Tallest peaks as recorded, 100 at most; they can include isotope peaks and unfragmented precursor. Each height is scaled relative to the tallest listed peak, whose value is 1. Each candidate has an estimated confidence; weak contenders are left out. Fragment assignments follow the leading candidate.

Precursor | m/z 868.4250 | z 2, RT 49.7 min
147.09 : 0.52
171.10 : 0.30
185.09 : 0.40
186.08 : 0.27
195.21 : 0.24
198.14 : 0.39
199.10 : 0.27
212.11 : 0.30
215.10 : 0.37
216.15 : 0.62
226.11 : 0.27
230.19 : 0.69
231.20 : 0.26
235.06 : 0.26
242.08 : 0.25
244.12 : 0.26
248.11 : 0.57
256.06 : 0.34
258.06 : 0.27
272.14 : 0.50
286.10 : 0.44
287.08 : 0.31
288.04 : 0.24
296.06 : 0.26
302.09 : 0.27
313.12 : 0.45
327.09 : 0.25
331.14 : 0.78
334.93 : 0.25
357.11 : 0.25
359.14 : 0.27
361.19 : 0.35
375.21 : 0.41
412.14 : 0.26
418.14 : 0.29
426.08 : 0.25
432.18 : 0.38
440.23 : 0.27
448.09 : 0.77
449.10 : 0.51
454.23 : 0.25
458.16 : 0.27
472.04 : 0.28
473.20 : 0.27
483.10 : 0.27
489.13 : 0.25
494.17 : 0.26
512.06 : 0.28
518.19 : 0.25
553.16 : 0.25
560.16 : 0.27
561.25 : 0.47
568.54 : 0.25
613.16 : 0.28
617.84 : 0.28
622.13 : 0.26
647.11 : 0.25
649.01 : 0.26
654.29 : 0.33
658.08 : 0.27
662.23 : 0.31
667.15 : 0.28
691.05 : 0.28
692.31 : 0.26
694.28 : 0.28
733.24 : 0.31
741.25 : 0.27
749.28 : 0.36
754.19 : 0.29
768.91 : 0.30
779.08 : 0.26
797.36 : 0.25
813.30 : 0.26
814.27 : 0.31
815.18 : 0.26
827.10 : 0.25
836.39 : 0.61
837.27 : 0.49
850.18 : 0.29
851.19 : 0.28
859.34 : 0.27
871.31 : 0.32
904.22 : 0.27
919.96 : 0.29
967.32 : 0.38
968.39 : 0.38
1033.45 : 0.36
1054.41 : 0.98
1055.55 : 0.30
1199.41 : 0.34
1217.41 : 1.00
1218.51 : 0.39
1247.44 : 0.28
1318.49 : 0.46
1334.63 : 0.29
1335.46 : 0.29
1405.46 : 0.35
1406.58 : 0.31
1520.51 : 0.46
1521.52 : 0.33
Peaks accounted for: 147.09 y_1, 248.11 y_2, 361.19 y_3, 448.09 y_4, 561.25 y_5, 662.23 y_6, 749.28 y_7, 836.39 y_8, 967.32 y_9, 1054.41 y_10, 1217.41 y_11, 1318.49 y_12, 1405.46 y_13, 1520.51 y_14, 216.15 b_2, 331.14 b_3, 418.14 b_4, 313.12 b_3-H2O, 741.25 a_7, 859.34 prec-H2O²⁺, 1055.55 y_10 isotope, 1218.51 y_11 isotope, 1406.58 y_13 isotope, 1521.52 y_14 isotope
Putative peptide: SKDSTYSMSSTLSLTK, 99%
Elemental formula: C72H122N18O29S
Calculated mass: 1734.8346 Da
Mass error: +0.5 ppm
Intensity explained: 34%
Cleavages seen: 14 of 15
Peptide ends: one end was not made by the enzyme
Order not fixed by the main ion series: S1-K2

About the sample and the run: The sample comes from Plasmodium berghei ANKA. Conditions of this sample: strain: ANKA; material: purified gametocytes; extract: co-immunoprecipitation, on-bead trypsin digest. The peptides come from proteins digested with trypsin. Data were collected on Orbitrap Fusion Lumos. MS2 resolution: low (0.5 m/z tolerance).